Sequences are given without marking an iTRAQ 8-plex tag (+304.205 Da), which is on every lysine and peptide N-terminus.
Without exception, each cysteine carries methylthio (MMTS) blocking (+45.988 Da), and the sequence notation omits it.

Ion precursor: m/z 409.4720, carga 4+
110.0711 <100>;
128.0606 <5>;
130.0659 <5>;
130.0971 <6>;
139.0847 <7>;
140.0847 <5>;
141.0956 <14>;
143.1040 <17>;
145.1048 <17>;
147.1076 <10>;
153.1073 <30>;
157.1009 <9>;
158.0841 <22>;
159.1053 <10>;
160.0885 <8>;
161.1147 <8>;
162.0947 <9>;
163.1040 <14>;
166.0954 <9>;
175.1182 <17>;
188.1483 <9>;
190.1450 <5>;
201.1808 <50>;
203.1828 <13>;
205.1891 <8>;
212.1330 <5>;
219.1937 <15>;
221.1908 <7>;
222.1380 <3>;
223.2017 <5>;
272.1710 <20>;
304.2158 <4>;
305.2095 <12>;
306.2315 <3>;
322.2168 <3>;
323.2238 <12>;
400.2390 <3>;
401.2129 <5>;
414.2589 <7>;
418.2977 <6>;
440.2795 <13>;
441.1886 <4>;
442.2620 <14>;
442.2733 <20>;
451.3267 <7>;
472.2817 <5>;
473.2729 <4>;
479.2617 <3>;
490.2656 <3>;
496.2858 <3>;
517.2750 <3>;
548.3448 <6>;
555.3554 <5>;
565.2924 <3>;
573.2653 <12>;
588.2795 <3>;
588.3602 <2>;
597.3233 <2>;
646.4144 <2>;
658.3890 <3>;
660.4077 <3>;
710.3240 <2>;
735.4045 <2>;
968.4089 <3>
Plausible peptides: {"HLLGAEHGDEPR": "90%"}
Mods: only the fixed ones
Formula: C63[13C]7H111N22[15N]O22
Calculated mass: 1633.8479 Da
Matched intensity: 28%
Protein match: WD repeat-containing protein 18 (WDR18, Q9BV38)
Order not shown by the fragments: L3-E6, G8-D9
What each peak is: y1 at 175.1182 | y2 at 272.1710 | y3 at 401.2129 | y5 at 573.2653 | y6 at 710.3240 | b1 at 442.2733 | b2 at 555.3554 | imm H at 110.0711

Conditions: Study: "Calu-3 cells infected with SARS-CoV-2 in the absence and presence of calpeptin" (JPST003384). Organism(s): Homo sapiens. Sample details: strain: Calu-3; material: cells. Proteins were subjected to digestion with trypsin. MS/MS acquired on TripleTOF 5600.